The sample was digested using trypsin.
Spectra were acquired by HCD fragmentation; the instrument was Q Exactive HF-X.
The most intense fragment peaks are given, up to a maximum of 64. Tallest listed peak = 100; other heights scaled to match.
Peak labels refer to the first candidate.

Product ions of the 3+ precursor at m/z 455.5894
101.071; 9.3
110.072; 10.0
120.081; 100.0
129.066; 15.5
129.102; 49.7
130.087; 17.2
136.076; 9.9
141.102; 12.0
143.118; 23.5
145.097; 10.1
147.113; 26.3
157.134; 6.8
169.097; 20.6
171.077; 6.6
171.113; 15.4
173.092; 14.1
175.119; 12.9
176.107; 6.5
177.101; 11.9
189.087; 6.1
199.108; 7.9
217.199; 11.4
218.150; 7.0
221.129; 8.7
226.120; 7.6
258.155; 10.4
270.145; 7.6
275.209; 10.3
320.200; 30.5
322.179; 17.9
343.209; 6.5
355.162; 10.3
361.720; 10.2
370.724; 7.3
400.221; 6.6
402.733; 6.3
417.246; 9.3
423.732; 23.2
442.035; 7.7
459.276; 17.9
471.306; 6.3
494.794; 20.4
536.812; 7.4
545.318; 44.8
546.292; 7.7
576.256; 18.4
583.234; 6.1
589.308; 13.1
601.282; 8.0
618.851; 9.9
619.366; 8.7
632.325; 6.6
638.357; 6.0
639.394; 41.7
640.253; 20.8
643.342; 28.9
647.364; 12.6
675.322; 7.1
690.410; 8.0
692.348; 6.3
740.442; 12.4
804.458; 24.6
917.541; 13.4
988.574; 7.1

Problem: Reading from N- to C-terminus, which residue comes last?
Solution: Lysine, written K.

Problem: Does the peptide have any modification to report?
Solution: No.

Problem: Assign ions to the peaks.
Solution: 147.113 y1+, 275.209 y2+, 690.410 y6+, 804.458 y7+, 402.733 y7++, 917.541 y8+, 459.276 y8++, 988.574 y9+, 494.794 y9++, 545.318 y10++, 618.851 y11++, 647.364 y12++, 129.066 b2+, 129.102 y1-H2O+, 130.087 y1-NH3+, 638.357 y12-H2O++, 101.071 a2+, 400.221 internal-TALN, 120.081 Imm-F

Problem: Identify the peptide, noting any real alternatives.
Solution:
- AGFTALNASKEKK (prob. 0.99)

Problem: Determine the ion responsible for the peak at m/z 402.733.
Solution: m/z 402.733 is due to y7++, that is, the last 7 residues (NASKEKK), charge 2+.

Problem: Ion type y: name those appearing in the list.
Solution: y1, y2, y6, y7, y8, y9, y10, y11 and y12.

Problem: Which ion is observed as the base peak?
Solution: m/z 120.081 corresponds to Imm-F, i.e. the immonium ion of phenylalanine.